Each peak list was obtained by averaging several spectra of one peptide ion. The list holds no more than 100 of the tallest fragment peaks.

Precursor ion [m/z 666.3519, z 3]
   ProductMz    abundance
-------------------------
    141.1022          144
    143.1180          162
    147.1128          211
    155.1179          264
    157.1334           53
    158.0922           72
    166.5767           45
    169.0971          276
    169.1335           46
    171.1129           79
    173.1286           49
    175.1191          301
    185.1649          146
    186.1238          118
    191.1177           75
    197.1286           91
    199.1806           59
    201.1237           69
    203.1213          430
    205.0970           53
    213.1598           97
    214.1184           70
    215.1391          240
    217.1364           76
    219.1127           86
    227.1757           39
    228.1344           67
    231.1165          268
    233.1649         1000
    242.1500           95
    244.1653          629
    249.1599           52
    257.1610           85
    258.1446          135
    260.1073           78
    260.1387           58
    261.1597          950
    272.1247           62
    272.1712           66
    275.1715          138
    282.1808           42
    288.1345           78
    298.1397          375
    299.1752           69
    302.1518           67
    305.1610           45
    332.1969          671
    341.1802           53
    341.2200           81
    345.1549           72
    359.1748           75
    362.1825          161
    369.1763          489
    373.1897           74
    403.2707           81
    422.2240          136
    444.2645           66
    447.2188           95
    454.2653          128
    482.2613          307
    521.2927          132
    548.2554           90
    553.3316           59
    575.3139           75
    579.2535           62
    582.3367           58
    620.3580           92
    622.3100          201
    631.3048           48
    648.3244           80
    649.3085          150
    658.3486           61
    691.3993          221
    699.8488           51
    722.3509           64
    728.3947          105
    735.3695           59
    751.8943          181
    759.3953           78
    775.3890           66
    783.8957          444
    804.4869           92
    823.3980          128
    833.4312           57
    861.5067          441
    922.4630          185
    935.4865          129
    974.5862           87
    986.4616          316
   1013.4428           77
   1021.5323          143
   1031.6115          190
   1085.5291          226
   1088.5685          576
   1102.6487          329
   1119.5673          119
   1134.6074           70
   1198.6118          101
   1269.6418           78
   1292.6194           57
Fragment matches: 147.1128: y1 +K, 275.1715: y2 +Q, 447.2188: y4 +GD, 575.3139: y5 +K, 722.3509: y6 +M[+15.9949], 823.3980: y7 +T, 986.4616: y8 +Y, 1085.5291: y9 +V, 1198.6118: y10 +L, 1269.6418: y11 +A, 699.8488: y12(2+) +E, 735.3695: y13(2+) +A, 783.8957: y14(2+) +P, 833.4312: y15(2+) +V, 261.1597: b2 +FL, 332.1969: b3 +A, 728.3947: b7, 257.1610: y2-H2O, 258.1446: y2-NH3, 658.3486: y6-CH4SO, 759.3953: y7-CH4SO, 922.4630: y8-CH4SO, 1021.5323: y9-CH4SO, 1134.6074: y10-CH4SO, 751.8943: y14-CH4SO(2+), 775.3890: y14-NH3(2+), 233.1649: a2, 272.1247: int. AEA, 298.1397: int. PAE, 369.1763: int. PAEA, 482.2613: int. PAEAL
Top hit: FLAVPAEALVYTM[+15.9949]KGDQK (confidence 99%)
Calculated mass: 1996.0339 Da; Protein match: Glycine--tRNA ligase beta subunit (glyS, P00961); Position in protein: 269-286; Taxon: Escherichia coli

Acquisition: Species: Escherichia coli. Ions fragmented via HCD.